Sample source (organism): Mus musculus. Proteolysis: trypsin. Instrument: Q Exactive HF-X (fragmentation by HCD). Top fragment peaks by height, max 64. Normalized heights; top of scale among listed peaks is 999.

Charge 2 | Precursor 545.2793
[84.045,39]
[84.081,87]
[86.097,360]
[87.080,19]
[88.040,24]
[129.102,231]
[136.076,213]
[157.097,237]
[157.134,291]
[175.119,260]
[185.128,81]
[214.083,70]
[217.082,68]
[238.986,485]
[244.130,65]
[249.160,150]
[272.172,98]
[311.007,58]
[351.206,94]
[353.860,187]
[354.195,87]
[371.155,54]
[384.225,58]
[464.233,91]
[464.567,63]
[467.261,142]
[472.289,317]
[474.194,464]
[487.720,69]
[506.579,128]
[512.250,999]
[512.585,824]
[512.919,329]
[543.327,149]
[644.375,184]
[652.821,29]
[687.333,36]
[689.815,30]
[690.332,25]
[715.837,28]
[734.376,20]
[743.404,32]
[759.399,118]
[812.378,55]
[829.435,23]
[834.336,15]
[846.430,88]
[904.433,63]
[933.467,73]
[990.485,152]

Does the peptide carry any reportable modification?
No, none to report.

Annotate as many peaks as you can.
imm. L/I 86.097 | imm. D 88.040 | a2 129.102 | b2 157.097 | y1 175.119 | b3 244.130 | y4 472.289 | y5 543.327 | y6 644.375 | y7 759.399 | y8 846.430 | y9 933.467 | y10 990.485

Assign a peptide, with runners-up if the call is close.
VGSSDTAPLSR
Match probability: 0.99
Not ruled out: none

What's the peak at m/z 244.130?
The ion at m/z 244.130 is b3, corresponding to the first 3 residues (VGS), charge 1+.